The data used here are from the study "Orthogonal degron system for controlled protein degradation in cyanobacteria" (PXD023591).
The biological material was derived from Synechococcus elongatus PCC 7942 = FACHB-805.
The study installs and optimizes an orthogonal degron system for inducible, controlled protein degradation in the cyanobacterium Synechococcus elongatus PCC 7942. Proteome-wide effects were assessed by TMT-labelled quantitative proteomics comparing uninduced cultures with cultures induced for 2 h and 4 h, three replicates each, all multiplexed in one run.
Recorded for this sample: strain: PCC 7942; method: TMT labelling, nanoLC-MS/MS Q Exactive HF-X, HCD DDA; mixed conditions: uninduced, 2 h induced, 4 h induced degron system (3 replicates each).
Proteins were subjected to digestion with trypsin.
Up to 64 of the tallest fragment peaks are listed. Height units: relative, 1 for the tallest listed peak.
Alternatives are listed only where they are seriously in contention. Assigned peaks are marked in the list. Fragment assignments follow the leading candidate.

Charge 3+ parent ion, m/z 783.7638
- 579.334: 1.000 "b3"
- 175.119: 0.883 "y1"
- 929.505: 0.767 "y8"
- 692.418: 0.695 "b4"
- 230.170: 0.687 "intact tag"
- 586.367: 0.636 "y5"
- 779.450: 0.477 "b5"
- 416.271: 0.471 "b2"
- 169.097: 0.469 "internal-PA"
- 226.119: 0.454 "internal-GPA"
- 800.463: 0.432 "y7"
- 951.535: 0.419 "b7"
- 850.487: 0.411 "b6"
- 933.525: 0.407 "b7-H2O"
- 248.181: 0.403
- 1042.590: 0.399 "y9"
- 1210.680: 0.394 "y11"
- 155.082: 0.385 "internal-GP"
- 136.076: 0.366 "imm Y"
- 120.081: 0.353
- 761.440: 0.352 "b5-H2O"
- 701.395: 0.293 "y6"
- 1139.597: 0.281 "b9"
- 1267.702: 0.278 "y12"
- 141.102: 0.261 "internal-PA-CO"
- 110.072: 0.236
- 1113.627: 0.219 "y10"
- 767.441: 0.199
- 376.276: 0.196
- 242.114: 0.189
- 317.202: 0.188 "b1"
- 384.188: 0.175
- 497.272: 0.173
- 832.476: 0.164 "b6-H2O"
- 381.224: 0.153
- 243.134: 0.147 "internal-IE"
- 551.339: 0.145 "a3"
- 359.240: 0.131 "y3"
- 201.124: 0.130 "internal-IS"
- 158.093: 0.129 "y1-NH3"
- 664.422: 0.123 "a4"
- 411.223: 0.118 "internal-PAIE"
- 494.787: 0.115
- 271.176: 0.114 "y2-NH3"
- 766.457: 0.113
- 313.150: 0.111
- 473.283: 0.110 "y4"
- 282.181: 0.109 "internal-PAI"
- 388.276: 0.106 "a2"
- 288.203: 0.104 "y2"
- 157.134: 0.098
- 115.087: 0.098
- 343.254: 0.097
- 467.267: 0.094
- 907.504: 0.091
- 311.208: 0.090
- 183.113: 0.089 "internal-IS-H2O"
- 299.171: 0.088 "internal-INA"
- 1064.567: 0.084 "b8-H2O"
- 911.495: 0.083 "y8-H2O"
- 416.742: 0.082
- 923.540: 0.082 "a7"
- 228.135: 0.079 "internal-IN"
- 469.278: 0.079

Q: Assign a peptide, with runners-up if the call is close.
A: {"(+229.16)-SVYISATMGPAIEVDINALR": "99%"}

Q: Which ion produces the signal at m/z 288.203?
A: At m/z 288.203 the ion is y2, which denotes the last 2 residues (LR), charge 1+.